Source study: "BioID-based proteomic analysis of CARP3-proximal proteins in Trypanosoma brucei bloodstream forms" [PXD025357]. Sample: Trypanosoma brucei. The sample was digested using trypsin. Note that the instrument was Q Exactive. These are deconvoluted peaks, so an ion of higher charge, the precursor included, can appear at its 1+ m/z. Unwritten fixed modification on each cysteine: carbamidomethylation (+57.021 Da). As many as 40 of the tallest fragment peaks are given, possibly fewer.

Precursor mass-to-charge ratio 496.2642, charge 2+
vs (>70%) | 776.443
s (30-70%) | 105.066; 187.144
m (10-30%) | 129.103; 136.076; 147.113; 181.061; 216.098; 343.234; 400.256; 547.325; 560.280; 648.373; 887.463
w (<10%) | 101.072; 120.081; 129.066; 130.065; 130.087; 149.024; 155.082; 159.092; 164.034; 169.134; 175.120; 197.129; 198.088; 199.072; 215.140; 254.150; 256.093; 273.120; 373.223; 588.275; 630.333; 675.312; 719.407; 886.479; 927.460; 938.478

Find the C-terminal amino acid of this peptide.
K (lysine).

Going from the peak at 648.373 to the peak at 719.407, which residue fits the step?
Gap: 71.034 | Match: alanine (A) | Residue mass: 71.037

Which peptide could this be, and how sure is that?
SQGATFGPVK - 99%

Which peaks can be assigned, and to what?
216.10 -> b2 | 400.26 -> y4 | 648.37 -> y6 | 547.33 -> y5 | 887.46 -> y9-NH3 | 343.23 -> y3 | 147.11 -> y1 | 129.10 -> y1-H2O | 886.48 -> y9-H2O | 273.12 -> b3 | 199.07 -> b2-NH3 | 719.41 -> y7 | 130.09 -> y1-NH3 | 101.07 -> imm. Q | 120.08 -> imm. F | 169.13 -> PV-CO internal | 256.09 -> b3-NH3 | 155.08 -> GP internal | 197.13 -> PV internal | 198.09 -> b2-H2O | 129.07 -> GA internal | 254.15 -> GPV internal

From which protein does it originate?
Elongation factor 1 gamma, putative (Tb11.01.4750, Q382L7), residues 334 to 343; the same sequence is also encoded elsewhere (other genes: 1).

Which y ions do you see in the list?
y1, y3, y4, y5, y6 and y7.

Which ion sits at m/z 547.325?
m/z 547.325: y5, the last 5 residues (FGPVK), charge 1+.

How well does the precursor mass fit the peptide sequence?
The calculated m/z is 496.2640, so the error is +0.4 ppm.